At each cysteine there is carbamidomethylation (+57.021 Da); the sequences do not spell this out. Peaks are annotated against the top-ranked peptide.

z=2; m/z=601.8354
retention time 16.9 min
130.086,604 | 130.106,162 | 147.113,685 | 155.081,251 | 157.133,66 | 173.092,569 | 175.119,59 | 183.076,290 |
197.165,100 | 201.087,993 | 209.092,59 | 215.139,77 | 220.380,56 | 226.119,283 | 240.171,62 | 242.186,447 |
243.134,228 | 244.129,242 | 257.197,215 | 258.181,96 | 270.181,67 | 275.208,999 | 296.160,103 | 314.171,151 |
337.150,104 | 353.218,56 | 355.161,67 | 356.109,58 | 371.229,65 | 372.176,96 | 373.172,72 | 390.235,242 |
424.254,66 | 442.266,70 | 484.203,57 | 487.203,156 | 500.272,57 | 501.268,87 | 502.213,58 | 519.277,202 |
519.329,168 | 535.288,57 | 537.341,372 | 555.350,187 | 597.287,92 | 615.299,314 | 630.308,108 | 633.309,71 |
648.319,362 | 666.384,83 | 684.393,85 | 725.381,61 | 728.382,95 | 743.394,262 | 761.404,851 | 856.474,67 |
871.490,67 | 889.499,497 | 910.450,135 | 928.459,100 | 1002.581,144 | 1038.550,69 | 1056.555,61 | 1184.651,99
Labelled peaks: 147.113 -> y1 | 275.208 -> y2 | 390.235 -> y3 | 519.277 -> y4 | 648.319 -> y5 | 761.404 -> y6 | 889.499 -> y7 | 1002.581 -> y8 | 201.087 -> b2 | 314.171 -> b3 | 442.266 -> b4 | 555.350 -> b5 | 684.393 -> b6 | 928.459 -> b8 | 1056.555 -> b9 | 130.086 -> y1-NH3 | 257.197 -> y2-H2O | 258.181 -> y2-NH3 | 501.268 -> y4-H2O | 630.308 -> y5-H2O | 743.394 -> y6-H2O | 871.490 -> y7-H2O | 183.076 -> b2-H2O | 296.160 -> b3-H2O | 424.254 -> b4-H2O | 537.341 -> b5-H2O | 666.384 -> b6-H2O | 910.450 -> b8-H2O | 1038.550 -> b9-H2O | 173.092 -> a2 | 215.139 -> internal LE-CO | 242.186 -> internal LK | 243.134 -> internal LE | 244.129 -> internal DK | 353.218 -> internal KLE-H2O | 355.161 -> internal EDK-H2O | 371.229 -> internal KLE | 372.176 -> internal LEE | 373.172 -> internal EDK | 487.203 -> internal LEED | 500.272 -> internal KLEE | 502.213 -> internal EEDK
Suggested sequence: EALKLEEDKK
Certainty: 99%
Could also be: -
Modified residues: none
Calculated mass: 1201.6554 Da
Backbone bonds with an ion: 8 of 9
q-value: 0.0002
Protein match: Complement C3 (C3, A0A9L0RG95)
Position in protein: 1665-1674
Protein's organism: Equus caballus
Measured neutral mass: 1201.656 Da

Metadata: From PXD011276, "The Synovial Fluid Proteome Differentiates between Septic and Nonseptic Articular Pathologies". The specimen is from Equus caballus. Sample conditions: material: synovial fluid; health: osteochondrosis; extract: ProteoMiner low-abundance protein enrichment, on-bead tryptic digest. Digestion of the proteins employed trypsin. Recorded on Q Exactive.